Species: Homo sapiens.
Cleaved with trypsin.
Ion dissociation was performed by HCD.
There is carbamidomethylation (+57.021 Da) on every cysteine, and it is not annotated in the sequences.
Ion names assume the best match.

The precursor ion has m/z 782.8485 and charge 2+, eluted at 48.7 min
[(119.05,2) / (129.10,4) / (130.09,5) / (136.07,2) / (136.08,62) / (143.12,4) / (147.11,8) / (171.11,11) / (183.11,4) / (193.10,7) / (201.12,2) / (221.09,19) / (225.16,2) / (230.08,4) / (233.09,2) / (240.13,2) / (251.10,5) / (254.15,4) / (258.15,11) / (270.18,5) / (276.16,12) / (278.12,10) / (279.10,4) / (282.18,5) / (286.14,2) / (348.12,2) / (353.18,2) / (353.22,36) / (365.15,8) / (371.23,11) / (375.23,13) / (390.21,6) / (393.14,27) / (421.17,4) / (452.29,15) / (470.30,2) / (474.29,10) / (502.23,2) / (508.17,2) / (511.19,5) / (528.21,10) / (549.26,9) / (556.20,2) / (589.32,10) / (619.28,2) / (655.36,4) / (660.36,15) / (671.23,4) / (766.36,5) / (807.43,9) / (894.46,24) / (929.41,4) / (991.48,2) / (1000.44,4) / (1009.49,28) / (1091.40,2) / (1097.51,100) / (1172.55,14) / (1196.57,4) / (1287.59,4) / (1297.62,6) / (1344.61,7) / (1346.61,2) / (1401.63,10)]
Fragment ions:
147.11  y1 +K
276.16  y2 +Q[Deamidated]
375.23  y3 +V
474.29  y4 +V
589.32  y5 +D
660.36  y6 +A
807.43  y7 +F
894.46  y8 +S
1009.49  y9 +D
1172.55  y10 +Y
1287.59  y11 +D
1344.61  y12 +G
1401.63  y13 +G
221.09  b2 +YG
278.12  b3 +G
393.14  b4 +D
556.20  b5 +Y
671.23  b6 +D
1091.40  b10
129.10  y1-18
130.09  y1-17
258.15  y2-18
991.48  y9-18
193.10  a2
365.15  a4
528.21  a5
230.08  internal GGD
251.10  internal DY-28
279.10  internal DY
286.14  internal ADV
421.17  internal DSFA
136.08  imm Y
Top hit: YGGDYDSFADVVQ[Deamidated]K
Confidence: 99%
Chemical formula: C70H97N15O26; Calculated mass: 1563.6729 Da; Mass error: +6.1 ppm; Intensity explained: 57%; Source protein: Single-strand DNA endonuclease ASTE1 (ASTE1, Q2TB18); Location: 49-62; Measured neutral mass: 1563.682 Da; Order not shown by the fragments: none